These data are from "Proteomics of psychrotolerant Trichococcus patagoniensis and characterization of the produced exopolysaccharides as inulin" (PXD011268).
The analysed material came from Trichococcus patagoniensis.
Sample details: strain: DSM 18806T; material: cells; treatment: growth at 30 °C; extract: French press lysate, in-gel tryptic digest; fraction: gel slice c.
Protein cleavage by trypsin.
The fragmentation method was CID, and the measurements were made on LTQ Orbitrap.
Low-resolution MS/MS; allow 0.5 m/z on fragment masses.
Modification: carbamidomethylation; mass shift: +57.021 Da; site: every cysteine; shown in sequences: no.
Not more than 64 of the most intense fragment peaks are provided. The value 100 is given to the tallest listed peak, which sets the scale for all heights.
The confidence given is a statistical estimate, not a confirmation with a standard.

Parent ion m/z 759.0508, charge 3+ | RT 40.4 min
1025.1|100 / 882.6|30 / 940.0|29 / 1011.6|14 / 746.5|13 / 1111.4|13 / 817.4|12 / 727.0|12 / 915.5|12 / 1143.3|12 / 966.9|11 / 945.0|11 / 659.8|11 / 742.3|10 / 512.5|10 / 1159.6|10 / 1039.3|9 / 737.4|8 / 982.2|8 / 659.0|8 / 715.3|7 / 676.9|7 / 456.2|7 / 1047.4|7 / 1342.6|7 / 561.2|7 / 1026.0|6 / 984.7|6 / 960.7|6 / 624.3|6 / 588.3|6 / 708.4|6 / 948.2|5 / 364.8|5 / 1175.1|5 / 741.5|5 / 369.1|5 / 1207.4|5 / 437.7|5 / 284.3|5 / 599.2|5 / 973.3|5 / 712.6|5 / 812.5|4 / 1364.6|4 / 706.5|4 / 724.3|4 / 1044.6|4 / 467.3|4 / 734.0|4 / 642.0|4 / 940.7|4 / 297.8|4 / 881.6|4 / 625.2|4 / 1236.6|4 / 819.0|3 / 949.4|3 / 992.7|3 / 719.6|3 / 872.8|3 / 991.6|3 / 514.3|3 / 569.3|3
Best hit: ILGIDGADAMSIEDVRNVACR
Estimated probability: 0.90
Alternatives: -
Chemical formula: C93H159N29O33S2
Calculated monoisotopic mass: 2274.1097 Da
Error: +9.2 ppm
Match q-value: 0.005
Observed mass: 2274.131 Da
Order not shown by the fragments: A7-M10, I12-R21
Fragment matches: b3+ = 284.3 | b5+ = 512.5 | b6+ = 569.3 | y11++ = 659.8 | b8-H2O+ = 737.4 | b15-H2O++ or b15-NH3++ = 742.3 | y16++ = 882.6 | y17++ = 940.0 | y19++ = 1025.1 | b11+ = 1044.6